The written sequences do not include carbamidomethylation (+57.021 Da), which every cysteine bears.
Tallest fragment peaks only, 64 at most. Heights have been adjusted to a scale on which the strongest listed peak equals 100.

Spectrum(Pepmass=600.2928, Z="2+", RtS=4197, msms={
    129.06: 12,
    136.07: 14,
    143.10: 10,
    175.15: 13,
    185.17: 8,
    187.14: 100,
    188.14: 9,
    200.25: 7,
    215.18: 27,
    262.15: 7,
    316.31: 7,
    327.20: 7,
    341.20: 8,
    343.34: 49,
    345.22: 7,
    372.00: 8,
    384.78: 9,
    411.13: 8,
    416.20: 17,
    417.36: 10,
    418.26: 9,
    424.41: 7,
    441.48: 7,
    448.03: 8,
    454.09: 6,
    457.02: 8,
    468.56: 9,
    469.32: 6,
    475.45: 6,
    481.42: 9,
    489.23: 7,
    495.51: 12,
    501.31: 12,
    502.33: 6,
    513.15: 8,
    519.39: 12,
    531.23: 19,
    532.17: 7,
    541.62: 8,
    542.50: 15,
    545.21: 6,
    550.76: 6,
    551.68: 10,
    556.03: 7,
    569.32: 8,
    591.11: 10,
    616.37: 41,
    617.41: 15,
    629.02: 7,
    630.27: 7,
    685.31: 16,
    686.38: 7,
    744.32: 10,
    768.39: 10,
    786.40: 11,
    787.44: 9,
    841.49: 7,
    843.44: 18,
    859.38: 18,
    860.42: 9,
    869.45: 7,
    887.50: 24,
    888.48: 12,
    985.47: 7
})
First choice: TITTS[Phospho]PTGVSR - 0.98
Modifications: phosphorylation on S5; Molecular formula: C46H83N14O21P; Precursor mass error: +9.6 ppm; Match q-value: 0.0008; Protein match: Transcription factor-like protein EUC1 (EUC1, Q04461); Location: 38-48; Taxon: Saccharomyces cerevisiae; Order not shown by the fragments: T1-I2, T4-S5, T7-V9
Assignments:
y1 +R 175.15
y2 +S 262.15
y5 +TGV 519.39
y6 +P 616.37
y9 +TTS[Phospho] 985.47
b2 +TI 215.18
b3 +T 316.31
y7-H3PO4 685.31
y8-H3PO4 786.40
y9-H3PO4 887.50
a2 187.14
y7-H3PO4^2 or y3-H2O 343.34
p-H3PO4^2 551.68
p-H2O^2 591.11
y6 M+1 617.41
y7-H3PO4 M+1 686.38
y9-H3PO4 M+1 888.48

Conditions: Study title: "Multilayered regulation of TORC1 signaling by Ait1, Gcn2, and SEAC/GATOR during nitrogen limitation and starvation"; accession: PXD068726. The sample was taken from Saccharomyces cerevisiae. Digestion was done with trypsin. The measurements were made on Orbitrap Fusion Lumos. Fragments were measured at unit resolution, so match them within 0.5 m/z.